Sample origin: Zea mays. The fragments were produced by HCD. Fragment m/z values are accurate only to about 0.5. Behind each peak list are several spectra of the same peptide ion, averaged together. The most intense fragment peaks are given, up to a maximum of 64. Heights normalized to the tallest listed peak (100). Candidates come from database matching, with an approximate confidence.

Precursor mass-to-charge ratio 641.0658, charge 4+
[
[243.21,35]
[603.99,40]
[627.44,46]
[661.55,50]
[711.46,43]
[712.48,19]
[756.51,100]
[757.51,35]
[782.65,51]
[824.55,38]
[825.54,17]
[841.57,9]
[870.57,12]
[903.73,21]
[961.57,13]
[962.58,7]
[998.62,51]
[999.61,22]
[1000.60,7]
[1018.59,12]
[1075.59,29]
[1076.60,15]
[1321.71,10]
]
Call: RSAAQLELEIEDMGGHLNAYTSR (90%)
Mods: none; Explained intensity: 92%; Order not fixed by the main ion series: R1-L6, L8-E9, I10-E11, N18-R23
Marked peaks: y6 711.46 | y7 824.55 | y8 961.57 | y9 1018.59 | y10 1075.59 | y11++ 603.99 | y12 1321.71 | y12++ 661.55 | y14++ 782.65 | y16++ 903.73 | b6 627.44 | b7 756.51 | b9 998.62 | a8 841.57 | y6 isotope 712.48 | b7 isotope 757.51 | y7 isotope 825.54 | y8 isotope 962.58 | b9 isotope 999.61 | y10 isotope 1076.60